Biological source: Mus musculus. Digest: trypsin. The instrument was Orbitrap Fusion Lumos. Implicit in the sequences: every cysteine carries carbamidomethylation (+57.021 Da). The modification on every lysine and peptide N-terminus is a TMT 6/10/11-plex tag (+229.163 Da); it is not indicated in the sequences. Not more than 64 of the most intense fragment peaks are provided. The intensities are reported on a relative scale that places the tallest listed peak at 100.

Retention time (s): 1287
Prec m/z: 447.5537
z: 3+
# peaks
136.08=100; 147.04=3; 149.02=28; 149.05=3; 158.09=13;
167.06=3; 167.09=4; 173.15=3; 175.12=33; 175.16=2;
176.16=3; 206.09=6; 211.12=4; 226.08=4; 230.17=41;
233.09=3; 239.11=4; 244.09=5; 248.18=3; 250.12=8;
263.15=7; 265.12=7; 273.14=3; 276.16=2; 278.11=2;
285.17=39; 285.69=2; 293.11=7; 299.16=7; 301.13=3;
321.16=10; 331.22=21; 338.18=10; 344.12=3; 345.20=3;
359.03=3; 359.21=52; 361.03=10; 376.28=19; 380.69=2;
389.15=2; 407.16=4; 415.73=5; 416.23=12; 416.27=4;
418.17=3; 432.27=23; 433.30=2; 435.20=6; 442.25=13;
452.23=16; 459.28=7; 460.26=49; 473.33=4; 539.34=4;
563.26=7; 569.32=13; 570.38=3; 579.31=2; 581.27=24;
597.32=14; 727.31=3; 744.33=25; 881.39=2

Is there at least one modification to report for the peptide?
Negative.

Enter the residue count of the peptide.
8 residues in total.

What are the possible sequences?
ETHYENYR
Probability: 99%
Close rivals: none close

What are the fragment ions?
136.08 is imm. Y | 158.09 is y1-NH3+ | 175.12 is y1+ | 211.12 is internal TH-CO | 226.08 is internal EN-H2O | 230.17 is tag ion | 239.11 is internal TH | 244.09 is internal EN | 250.12 is internal NY-CO | 265.12 is internal YE-CO | 273.14 is internal HY-CO | 278.11 is internal NY | 293.11 is internal YE | 299.16 is b3++ | 301.13 is internal HY | 321.16 is y2-NH3+ | 331.22 is a1+ | 338.18 is y2+ | 359.21 is b1+ | 380.69 is b4++ | 389.15 is internal YEN-H2O | 407.16 is internal YEN | 432.27 is a2+ | 435.20 is y3-NH3+ | 442.25 is b2-H2O+ | 452.23 is y3+ | 460.26 is b2+ | 563.26 is y4-H2O+ | 569.32 is a3+ | 579.31 is b3-H2O+ | 581.27 is y4+ | 597.32 is b3+ | 727.31 is y5-NH3+ | 744.33 is y5+ | 881.39 is y6+